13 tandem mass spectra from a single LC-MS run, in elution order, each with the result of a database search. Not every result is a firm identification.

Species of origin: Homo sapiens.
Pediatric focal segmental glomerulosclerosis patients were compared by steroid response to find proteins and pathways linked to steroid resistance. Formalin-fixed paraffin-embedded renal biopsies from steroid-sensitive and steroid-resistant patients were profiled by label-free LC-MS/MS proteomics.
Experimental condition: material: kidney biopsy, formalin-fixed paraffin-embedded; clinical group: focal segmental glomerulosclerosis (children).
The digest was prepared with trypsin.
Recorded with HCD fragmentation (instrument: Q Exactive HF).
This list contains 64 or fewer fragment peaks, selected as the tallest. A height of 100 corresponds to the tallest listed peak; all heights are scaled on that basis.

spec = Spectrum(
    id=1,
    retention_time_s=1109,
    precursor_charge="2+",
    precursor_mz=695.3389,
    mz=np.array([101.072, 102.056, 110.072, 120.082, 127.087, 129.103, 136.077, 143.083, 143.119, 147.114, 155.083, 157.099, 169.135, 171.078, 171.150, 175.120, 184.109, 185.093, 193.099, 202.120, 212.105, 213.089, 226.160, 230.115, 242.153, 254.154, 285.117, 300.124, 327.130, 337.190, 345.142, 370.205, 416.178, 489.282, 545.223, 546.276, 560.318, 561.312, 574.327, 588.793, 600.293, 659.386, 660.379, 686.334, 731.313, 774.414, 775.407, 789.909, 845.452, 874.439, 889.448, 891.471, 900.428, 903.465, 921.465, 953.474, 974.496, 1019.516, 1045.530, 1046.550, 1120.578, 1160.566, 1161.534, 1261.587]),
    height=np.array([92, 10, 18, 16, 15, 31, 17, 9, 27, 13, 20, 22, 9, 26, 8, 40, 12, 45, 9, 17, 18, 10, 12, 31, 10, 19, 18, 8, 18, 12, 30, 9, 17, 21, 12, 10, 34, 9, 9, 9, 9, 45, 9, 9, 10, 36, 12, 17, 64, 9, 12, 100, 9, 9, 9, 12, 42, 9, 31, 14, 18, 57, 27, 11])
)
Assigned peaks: 101.07 (a1), 102.06 (E immonium), 175.12 (y1), 202.12 (a2), 212.11 (b2-H2O), 230.12 (b2), 327.13 (b3-H2O), 345.14 (b3), 416.18 (b4), 489.28 (y4), 545.22 (b5), 560.32 (y5), 659.39 (y6), 686.33 (prec-H2O^2+), 774.41 (y7), 845.45 (y8), 974.50 (y9), 1045.53 (y10), 1160.57 (y11)
Peptide call: [Carbamidomethyl]-ATDAEADVASLNR (moderate)

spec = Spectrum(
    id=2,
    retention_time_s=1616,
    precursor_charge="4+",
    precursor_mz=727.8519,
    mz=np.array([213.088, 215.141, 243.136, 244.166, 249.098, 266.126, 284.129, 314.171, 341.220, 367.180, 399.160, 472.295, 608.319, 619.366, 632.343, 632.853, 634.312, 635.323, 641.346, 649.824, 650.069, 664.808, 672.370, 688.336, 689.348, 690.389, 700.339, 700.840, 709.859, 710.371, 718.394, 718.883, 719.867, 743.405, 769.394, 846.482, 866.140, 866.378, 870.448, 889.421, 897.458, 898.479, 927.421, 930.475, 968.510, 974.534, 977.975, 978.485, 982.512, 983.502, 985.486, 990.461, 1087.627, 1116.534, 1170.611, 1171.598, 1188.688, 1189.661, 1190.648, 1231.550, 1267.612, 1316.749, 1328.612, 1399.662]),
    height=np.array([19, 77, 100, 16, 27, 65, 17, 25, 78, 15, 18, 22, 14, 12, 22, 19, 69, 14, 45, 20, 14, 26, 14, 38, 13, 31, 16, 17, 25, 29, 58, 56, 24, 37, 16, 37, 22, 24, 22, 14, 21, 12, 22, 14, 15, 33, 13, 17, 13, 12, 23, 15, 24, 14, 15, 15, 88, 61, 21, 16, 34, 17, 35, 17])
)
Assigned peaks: 215.14 (a2), 243.14 (b2), 244.17 (y2), 314.17 (b3), 341.22 (y3), 634.31 (y11^2+), 688.34 (internal-PK[Methyl]GEFD), 769.39 (y6), 870.45 (y7), 889.42 (y24^3+), 977.98 (y17^2+), 978.49 (y17^2+ iso1), 985.49 (y8), 1267.61 (y11)
Peptide call: LEAPDADELPK[Methyl]GEFDPGQDTYQHPPK (very weak); LEAPDADELPKGE[Methyl]FDPGQDTYQHPPK (very weak); LEAPDADELPKGEFD[Methyl]PGQDTYQHPPK (very weak)
Too few site-determining ions to place the modification firmly.

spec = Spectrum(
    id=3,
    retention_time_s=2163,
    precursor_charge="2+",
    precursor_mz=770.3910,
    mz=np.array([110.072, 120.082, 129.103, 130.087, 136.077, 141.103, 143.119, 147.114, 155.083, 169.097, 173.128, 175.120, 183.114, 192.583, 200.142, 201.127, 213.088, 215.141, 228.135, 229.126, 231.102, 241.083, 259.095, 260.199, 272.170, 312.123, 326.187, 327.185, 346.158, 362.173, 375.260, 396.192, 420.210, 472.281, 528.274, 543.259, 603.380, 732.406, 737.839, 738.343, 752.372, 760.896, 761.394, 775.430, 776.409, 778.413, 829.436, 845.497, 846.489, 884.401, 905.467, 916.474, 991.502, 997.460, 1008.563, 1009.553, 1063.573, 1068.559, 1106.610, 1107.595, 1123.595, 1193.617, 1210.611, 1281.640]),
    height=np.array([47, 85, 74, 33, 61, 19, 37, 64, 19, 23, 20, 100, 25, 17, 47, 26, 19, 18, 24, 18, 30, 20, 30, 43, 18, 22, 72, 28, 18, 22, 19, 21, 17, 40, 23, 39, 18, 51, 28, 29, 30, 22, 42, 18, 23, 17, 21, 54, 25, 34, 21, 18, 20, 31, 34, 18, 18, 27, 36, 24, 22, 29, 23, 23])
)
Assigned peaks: -
Peptide call: none found

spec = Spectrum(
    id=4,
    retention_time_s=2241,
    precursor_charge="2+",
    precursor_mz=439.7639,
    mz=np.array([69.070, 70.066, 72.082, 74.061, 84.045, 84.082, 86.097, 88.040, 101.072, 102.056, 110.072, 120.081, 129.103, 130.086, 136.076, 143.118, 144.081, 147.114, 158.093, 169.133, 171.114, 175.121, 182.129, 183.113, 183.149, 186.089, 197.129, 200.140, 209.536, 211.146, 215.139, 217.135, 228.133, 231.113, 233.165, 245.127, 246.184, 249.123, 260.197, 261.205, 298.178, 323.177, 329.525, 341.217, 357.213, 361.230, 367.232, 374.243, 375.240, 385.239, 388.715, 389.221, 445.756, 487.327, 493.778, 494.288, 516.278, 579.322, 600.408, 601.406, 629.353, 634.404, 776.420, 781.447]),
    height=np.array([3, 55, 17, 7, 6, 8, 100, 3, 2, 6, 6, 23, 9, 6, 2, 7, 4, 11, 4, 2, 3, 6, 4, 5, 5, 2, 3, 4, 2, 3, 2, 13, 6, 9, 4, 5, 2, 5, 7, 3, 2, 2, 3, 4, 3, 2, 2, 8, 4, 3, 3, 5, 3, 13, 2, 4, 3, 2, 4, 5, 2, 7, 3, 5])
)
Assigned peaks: 70.07 (P immonium), 72.08 (V immonium), 84.08 (K-NH3 immonium), 86.10 (L/I immonium), 120.08 (F immonium), 129.10 (y1-H2O), 130.09 (y1-NH3), 143.12 (internal-GL-CO), 147.11 (y1), 171.11 (internal-GL), 217.14 (a2), 245.13 (b2), 246.18 (y2), 341.22 (internal-AGLV), 389.22 (internal-FAGL), 487.33 (y5), 634.40 (y6), 781.45 (y7)
Peptide call: PFFAGLVK (weak)

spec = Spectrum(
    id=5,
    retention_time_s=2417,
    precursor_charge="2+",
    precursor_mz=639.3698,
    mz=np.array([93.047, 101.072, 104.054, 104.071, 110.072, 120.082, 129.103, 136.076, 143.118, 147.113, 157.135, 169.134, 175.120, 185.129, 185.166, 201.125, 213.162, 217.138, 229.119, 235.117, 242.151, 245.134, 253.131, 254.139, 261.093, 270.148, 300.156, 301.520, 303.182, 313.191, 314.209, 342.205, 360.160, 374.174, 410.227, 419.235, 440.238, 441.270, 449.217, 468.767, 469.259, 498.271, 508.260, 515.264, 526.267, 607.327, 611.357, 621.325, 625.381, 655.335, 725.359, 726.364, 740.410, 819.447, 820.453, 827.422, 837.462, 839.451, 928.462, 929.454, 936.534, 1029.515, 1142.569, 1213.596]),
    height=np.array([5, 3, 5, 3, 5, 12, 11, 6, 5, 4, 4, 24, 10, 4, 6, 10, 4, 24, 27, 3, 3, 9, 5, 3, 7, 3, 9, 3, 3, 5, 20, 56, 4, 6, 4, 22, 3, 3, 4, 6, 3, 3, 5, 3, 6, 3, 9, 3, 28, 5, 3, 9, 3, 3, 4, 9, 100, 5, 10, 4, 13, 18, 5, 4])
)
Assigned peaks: 110.07 (H immonium), 175.12 (y1), 185.17 (internal-LV-CO), 201.13 (a2), 213.16 (internal-LV), 229.12 (b2), 313.19 (y5^2+), 314.21 (a3), 342.21 (b3), 410.23 (y7-H2O^2+), 419.24 (y7^2+), 441.27 (b4), 449.22 (internal-VPDH), 468.77 (y8^2+), 625.38 (y5), 740.41 (y6), 819.45 (y7-H2O), 837.46 (y7), 936.53 (y8)
Peptide call: [Formyl]-SLLVPDHVITR (strong)
Order not fixed by the main ion series: S1-L2, H7-T10

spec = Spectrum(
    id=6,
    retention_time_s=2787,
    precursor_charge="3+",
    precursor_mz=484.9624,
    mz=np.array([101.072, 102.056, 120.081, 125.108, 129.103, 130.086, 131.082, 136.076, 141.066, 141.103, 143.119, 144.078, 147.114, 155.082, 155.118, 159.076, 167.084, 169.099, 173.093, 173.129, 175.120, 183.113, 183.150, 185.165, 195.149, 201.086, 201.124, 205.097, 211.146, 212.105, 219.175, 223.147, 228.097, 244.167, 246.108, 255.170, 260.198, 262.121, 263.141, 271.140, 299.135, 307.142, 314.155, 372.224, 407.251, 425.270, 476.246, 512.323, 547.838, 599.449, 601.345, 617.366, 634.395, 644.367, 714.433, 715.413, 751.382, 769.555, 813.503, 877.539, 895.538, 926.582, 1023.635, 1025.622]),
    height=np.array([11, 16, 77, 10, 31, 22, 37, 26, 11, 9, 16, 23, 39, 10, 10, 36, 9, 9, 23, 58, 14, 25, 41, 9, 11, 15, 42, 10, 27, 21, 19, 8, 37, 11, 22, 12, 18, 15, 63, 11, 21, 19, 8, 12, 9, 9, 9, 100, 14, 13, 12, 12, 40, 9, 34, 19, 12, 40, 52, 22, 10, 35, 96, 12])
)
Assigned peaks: 120.08 (F immonium), 129.10 (y1-H2O), 130.09 (y1-NH3), 131.08 (internal-SA-CO), 141.07 (internal-SA-H2O), 141.10 (internal-AP-CO), 147.11 (y1), 159.08 (internal-SA), 169.10 (internal-AP), 173.13 (a2), 183.11 (b2-H2O), 183.15 (internal-PL-CO), 201.12 (b2), 211.15 (internal-PL), 228.10 (internal-SAS-H2O), 244.17 (a3), 246.11 (internal-SAS), 260.20 (y2), 407.25 (y6^2+), 512.32 (y8^2+), 547.84 (y9^2+), 601.35 (y4), 714.43 (y5), 813.50 (y6), 926.58 (y7), 1023.64 (y8)
Peptide call: LSASAPLVIH[Carbamidomethyl]FLK (moderate)

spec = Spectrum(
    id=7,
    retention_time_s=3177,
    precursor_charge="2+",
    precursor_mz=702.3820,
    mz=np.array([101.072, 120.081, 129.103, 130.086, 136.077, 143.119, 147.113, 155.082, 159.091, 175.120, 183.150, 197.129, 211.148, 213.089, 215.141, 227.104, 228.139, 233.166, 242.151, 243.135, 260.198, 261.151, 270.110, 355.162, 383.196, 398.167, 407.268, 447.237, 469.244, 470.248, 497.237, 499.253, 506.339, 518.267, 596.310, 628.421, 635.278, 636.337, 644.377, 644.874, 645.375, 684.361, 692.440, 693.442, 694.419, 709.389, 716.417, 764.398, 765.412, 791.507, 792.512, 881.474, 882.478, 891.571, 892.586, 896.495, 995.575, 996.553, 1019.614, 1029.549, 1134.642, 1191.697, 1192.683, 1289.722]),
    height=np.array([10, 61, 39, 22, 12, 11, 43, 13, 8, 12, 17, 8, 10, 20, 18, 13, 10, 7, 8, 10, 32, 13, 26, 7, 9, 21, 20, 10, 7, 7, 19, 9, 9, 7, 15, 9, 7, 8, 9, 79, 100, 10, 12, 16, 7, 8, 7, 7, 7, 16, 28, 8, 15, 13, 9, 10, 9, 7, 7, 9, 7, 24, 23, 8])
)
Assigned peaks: 101.07 (Q immonium), 120.08 (F immonium), 129.10 (y1-H2O), 130.09 (y1-NH3), 147.11 (y1), 213.09 (b2), 260.20 (y2), 716.42 (y6)
Peptide call: PDFTQVVELDLK (weak)

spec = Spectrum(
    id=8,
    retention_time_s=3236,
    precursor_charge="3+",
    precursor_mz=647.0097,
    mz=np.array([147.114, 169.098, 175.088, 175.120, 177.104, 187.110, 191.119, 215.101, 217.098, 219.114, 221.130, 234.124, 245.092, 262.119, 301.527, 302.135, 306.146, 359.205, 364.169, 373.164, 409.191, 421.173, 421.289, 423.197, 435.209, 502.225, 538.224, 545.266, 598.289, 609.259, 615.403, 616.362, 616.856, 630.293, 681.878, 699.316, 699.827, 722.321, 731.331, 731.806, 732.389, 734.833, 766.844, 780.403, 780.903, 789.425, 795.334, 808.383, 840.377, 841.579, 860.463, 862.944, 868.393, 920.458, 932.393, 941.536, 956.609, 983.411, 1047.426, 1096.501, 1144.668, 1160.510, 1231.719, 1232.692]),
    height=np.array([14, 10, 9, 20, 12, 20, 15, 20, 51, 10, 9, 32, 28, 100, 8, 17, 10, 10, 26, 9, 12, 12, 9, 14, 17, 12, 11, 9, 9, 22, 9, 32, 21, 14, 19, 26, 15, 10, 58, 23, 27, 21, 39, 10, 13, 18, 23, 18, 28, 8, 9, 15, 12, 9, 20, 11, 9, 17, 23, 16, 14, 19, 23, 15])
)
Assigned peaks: 175.12 (y1), 187.11 (a2), 215.10 (b2), 421.29 (y7^2+), 615.40 (y5), 616.36 (y11^2+), 681.88 (y12^2+), 732.39 (y13^2+), 780.40 (y14-H2O^2+), 780.90 (y14-NH3^2+), 789.43 (y14^2+), 795.33 (b7), 862.94 (y15^2+), 920.46 (y16^2+), 983.41 (b9), 1144.67 (y10), 1231.72 (y11)
Peptide call: VDFNTMSSTDLLNALK[Methyl]R (strong)
Order not fixed by the main ion series: S8-T9, N13-K16

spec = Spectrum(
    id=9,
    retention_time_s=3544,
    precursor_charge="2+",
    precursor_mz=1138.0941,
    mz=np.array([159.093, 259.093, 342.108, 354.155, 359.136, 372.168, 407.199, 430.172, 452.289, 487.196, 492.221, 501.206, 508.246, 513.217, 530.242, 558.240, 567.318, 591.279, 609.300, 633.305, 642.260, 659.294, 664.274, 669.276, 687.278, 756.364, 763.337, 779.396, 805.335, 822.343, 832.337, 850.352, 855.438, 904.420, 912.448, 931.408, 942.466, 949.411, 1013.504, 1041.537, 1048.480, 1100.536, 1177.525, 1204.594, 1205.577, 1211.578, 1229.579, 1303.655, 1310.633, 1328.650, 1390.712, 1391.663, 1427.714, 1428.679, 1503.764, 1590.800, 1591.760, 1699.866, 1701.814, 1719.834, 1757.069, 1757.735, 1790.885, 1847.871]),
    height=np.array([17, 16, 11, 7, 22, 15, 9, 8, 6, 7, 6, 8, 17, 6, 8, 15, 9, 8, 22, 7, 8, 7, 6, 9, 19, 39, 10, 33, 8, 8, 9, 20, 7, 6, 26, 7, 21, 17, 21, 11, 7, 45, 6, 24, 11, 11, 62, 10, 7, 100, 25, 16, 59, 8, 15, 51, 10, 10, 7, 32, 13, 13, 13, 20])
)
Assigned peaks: 259.09 (b2), 452.29 (y3), 567.32 (y4), 779.40 (y6), 942.47 (y7), 1041.54 (y8), 1204.59 (y9), 1303.66 (y10), 1390.71 (y11), 1503.76 (y12), 1699.87 (y14)
Peptide call: EEIFGPVLSVYVYPDDK[Methyl]YK (moderate); EEIFGPVLSVYVYPDDKYK[Methyl] (very weak)
Too few site-determining ions to place the modification firmly.

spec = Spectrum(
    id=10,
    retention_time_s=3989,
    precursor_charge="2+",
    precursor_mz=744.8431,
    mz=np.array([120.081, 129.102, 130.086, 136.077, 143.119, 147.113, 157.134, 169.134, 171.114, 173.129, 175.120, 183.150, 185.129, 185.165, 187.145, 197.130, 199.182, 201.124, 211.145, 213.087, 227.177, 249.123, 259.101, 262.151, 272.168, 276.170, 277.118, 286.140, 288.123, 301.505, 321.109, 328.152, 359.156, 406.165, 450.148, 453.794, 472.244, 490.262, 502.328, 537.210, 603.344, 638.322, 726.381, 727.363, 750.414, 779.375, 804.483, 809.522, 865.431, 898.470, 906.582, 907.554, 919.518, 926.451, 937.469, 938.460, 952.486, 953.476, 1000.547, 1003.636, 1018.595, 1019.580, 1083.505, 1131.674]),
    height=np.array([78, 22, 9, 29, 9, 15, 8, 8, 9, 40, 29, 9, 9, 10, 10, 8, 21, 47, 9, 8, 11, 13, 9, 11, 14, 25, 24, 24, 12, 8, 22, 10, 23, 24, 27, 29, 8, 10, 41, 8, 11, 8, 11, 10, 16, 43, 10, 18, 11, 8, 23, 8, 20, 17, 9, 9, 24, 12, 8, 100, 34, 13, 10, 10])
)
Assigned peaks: 120.08 (F immonium), 175.12 (y1), 249.12 (a2), 276.17 (y2), 277.12 (b2), 406.17 (b3), 472.24 (y4-H2O), 490.26 (y4), 537.21 (b4), 603.34 (y5), 750.41 (y6), 865.43 (y7), 952.49 (y8), 1083.51 (y9)
Peptide call: [Formyl]-TFEMSDFIVDTR (moderate)

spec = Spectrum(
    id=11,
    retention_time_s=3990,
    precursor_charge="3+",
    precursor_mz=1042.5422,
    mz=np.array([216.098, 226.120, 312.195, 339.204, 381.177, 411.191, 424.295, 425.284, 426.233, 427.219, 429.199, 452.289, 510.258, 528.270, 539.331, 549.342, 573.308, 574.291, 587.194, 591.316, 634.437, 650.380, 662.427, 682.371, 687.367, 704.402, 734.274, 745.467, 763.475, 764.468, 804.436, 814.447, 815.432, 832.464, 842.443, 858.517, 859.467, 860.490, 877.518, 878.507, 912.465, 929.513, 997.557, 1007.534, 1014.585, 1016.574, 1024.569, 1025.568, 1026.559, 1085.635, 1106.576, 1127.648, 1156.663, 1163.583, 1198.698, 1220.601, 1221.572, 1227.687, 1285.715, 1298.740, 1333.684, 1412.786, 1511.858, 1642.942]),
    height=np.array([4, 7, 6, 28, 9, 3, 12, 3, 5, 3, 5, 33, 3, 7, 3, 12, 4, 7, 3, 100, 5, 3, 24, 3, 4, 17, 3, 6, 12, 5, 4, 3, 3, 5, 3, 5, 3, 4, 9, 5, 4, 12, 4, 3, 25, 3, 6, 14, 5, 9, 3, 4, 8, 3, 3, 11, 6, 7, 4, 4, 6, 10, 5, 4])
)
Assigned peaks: 411.19 (b4-H2O), 429.20 (b4), 510.26 (b5-H2O), 528.27 (b5), 804.44 (y8), 997.56 (y10-NH3), 1014.59 (y10), 1127.65 (y11), 1198.70 (y12), 1285.72 (y13)
Peptide call: EVEAVIPDH[Carbamidomethyl]C[Carbamidomethyl]IFASNTSALPISEIAAVSK (very weak)

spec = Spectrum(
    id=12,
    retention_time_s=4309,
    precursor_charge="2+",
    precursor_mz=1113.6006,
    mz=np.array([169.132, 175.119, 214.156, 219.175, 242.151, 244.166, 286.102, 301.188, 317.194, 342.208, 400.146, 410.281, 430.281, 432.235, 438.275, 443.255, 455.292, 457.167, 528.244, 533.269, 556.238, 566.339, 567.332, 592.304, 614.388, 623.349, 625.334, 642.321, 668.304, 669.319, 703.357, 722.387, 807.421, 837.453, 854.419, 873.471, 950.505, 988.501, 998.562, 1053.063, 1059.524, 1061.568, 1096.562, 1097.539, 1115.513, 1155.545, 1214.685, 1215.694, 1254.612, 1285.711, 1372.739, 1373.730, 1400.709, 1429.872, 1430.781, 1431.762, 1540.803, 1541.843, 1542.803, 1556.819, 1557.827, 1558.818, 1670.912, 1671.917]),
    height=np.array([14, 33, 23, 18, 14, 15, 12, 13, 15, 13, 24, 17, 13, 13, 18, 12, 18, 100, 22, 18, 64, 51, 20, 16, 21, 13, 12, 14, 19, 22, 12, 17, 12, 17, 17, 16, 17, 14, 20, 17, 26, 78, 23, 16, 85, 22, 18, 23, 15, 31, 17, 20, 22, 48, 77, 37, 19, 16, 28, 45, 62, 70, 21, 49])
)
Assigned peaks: 175.12 (y1), 286.10 (b3), 317.19 (y3), 400.15 (b5), 430.28 (y4), 457.17 (b6), 528.24 (a7), 556.24 (b7), 614.39 (y6), 669.32 (b8)
Peptide call: [Formyl]-AGEGGGVIQGSASEATLVALLAAR (weak)

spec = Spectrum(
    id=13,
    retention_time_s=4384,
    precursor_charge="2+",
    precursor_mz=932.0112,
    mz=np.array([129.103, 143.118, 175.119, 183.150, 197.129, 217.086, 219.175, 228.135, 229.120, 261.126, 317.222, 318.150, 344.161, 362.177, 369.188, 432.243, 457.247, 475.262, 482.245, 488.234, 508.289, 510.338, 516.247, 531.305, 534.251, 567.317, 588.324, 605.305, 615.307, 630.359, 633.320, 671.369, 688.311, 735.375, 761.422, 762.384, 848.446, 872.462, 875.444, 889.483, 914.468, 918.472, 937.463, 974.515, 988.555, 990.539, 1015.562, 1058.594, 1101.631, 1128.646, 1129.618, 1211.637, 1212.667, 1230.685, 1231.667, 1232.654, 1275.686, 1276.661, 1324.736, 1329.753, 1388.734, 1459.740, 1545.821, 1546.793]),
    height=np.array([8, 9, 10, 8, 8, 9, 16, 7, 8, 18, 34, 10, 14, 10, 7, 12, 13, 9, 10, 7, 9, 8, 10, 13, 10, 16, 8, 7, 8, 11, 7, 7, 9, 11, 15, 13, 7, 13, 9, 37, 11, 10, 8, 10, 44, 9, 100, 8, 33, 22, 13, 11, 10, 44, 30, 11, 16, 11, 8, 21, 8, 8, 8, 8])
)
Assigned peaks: -
Peptide call: none found